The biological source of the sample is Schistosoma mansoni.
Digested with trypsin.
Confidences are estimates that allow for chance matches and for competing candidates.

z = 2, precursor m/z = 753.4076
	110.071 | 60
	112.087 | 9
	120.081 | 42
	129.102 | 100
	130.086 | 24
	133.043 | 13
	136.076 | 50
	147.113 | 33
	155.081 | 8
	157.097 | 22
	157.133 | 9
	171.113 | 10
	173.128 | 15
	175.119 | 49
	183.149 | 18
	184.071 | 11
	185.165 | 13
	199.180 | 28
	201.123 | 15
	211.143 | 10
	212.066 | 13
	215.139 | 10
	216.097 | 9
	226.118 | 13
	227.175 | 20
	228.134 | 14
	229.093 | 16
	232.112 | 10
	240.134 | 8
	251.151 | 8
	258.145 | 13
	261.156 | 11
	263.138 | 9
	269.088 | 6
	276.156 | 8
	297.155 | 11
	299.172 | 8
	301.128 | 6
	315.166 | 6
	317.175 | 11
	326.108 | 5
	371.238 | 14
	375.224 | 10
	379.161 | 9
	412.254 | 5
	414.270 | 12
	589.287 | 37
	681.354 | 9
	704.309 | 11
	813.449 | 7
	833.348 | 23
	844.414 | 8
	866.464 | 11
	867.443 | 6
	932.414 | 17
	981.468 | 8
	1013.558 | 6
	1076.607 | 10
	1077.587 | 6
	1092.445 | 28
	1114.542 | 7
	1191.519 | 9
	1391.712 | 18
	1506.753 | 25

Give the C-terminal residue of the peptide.
Lysine [K].

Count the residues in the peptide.
The peptide has 13 residues.

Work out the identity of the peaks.
147.113	y1+
261.156	y2+
681.354	y6+
844.414	y7+
981.468	y8+
227.175	b2+
412.254	b4+
129.102	y1-H2O+
130.086	y1-NH3+
199.180	a2+
299.172	internal LAN
110.071	H immonium
120.081	F immonium
136.076	Y immonium

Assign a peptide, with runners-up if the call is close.
ILANIHYFTATNK, probability 99%

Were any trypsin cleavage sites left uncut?
Zero.

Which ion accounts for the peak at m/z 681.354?
Peak m/z 681.354 -> y6+: the last 6 residues (FTATNK), charge 1+.

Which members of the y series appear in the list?
y1, y2, y6, y7 and y8.

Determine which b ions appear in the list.
b2 and b4.